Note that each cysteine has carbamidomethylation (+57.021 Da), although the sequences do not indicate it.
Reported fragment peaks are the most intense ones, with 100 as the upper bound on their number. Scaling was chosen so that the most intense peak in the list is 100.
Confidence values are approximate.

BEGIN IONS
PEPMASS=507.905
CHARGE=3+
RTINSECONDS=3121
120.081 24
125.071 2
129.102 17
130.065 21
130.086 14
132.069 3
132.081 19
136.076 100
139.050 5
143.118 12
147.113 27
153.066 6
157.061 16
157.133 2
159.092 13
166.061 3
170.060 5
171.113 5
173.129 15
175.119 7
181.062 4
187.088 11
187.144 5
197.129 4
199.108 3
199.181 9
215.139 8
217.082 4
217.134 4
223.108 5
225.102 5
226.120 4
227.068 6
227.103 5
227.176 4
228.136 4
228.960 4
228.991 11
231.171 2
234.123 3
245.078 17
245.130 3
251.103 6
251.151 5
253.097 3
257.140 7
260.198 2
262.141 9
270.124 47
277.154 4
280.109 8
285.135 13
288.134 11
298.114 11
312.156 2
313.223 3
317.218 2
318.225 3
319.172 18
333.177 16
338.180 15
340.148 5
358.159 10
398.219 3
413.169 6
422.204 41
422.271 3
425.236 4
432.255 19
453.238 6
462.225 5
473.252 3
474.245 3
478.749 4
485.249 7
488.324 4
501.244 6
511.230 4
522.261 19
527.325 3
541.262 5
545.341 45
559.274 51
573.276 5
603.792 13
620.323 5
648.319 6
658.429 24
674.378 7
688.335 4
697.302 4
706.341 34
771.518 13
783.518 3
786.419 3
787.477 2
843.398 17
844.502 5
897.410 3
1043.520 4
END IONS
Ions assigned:
147.11,y1
262.14,y2
333.18,y3
462.23,y4
559.27,y5
706.34,y6
843.40,y7
422.20,y7^2
478.75,y8^2
1043.52,y9
522.26,y9^2
603.79,y10^2
129.10,y1-H2O
130.09,y1-NH3
541.26,y5-H2O
688.34,y6-H2O
298.11,b2-H2O
288.13,a2
199.11,internal PE-CO
217.13,internal FP-CO
223.11,internal YS-CO
227.10,internal PE
245.13,internal FP
251.10,internal YS
251.15,internal IH
257.14,internal HF-CO
285.14,internal HF
338.18,internal SIH
398.22,internal IHF
413.17,internal PEAD
485.25,internal SIHF
501.24,internal YSIH
511.23,internal HFPE
120.08,imm. F
136.08,imm. Y
159.09,imm. W
Proposed peptide: EWYSIHFPEADK
Estimated probability: 99%
Modifications: none; Calculated monoisotopic mass: 1520.6936 Da; Bond coverage: 10 of 11; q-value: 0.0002; Precursor neutral mass: 1520.693 Da

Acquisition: The sample: organism: Metallosphaera javensis; material: whole cells; treatment: none (host monoculture). The proteins had been digested by trypsin. The instrument was Orbitrap Exploris 480, and the fragmentation method was HCD.